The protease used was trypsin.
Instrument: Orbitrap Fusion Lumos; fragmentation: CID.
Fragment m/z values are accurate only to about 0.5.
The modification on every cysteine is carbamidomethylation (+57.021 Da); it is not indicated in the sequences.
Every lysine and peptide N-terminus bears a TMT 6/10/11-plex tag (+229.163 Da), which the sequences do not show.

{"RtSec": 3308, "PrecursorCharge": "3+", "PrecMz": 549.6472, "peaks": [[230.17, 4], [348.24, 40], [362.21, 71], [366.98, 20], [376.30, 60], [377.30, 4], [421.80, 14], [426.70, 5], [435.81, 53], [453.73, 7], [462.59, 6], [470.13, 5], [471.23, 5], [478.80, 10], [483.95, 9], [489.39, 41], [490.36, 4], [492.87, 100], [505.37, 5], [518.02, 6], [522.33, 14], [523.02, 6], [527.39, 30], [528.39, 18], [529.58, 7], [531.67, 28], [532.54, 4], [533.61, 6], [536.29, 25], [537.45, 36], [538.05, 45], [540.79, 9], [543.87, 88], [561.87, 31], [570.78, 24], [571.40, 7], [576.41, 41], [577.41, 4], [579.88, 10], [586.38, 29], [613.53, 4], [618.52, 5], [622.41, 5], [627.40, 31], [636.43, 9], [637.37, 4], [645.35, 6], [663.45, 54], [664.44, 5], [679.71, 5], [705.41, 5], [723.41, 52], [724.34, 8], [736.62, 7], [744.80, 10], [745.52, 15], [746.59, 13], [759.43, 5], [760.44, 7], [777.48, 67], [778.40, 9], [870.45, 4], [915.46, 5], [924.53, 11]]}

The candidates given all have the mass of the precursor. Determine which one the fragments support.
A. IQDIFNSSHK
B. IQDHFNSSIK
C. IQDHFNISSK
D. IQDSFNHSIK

The peptide is IQDHFNSSIK (B). Matches among the b and y ions: 5 for A, 18 for B, 14 for C and 9 for D.

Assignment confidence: 0.99
Ions assigned: 362.21 b(4)^2, 376.30 y(1), 377.30 y(1)+i, 435.81 b(5)^2, 483.95 b(6)-H2O^2, 489.39 y(2), 490.36 y(2)+i, 492.87 b(6)^2, 522.33 y(7)-H2O^2, 527.39 b(7)-H2O^2, 531.67 y(7)^2, 536.29 b(7)^2, 543.87 precursor-H2O^3, 570.78 b(8)-H2O^2, 576.41 y(3), 577.41 y(3)+i, 579.88 b(8)^2 or y(8)-H2O^2, 586.38 b(3), 627.40 b(9)-H2O^2, 636.43 b(9)^2, 663.45 y(4), 664.44 y(4)+i, 705.41 b(4)-H2O, 723.41 b(4), 724.34 b(4)+i, 759.43 y(5)-H2O, 760.44 y(5)-NH3, 777.48 y(5), 778.40 y(5)+i, 870.45 b(5), 924.53 y(6)